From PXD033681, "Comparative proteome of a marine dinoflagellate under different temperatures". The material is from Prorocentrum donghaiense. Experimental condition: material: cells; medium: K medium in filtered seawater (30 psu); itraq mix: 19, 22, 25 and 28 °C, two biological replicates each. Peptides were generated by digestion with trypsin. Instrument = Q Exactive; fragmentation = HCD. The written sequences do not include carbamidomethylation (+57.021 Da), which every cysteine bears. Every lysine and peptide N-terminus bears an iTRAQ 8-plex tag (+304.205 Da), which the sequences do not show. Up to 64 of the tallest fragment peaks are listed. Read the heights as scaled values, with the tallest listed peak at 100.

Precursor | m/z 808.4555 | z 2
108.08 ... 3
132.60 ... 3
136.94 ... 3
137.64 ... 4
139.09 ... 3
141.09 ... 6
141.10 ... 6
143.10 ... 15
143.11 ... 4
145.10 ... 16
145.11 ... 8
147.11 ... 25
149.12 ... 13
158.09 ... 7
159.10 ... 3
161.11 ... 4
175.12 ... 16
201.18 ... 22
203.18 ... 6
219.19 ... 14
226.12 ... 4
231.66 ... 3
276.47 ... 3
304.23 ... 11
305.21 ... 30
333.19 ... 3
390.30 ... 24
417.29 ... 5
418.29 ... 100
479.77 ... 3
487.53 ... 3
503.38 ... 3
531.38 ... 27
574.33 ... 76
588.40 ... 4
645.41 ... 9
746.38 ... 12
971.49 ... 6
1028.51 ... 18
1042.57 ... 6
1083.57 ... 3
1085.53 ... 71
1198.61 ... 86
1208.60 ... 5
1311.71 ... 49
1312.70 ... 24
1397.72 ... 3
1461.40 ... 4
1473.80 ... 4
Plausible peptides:
1. IIGGPQGDAGLTGR [99%]
Monoisotopic mass: 1614.8996 Da
Precursor mass error: -2.0 ppm
Share of listed intensity explained: 64%
Bond coverage: 8 of 13
Precursor neutral mass: 1614.896 Da
Peptide ends: one end was not made by the enzyme
Order not fixed by the main ion series: P5-Q6, G7-D8, A9-L11, T12-G13
Ions assigned: 175.12: y1+, 333.19: y3+, 574.33: y6+, 746.38: y8+, 971.49: y10+, 1028.51: y11+, 1085.53: y12+, 1198.61: y13+, 418.29: b1+, 531.38: b2+, 588.40: b3+, 645.41: b4+, 1042.57: b8+, 158.09: y1-NH3+, 390.30: a1+, 503.38: a2+, 226.12: internal PQ, 305.21: cleaved tag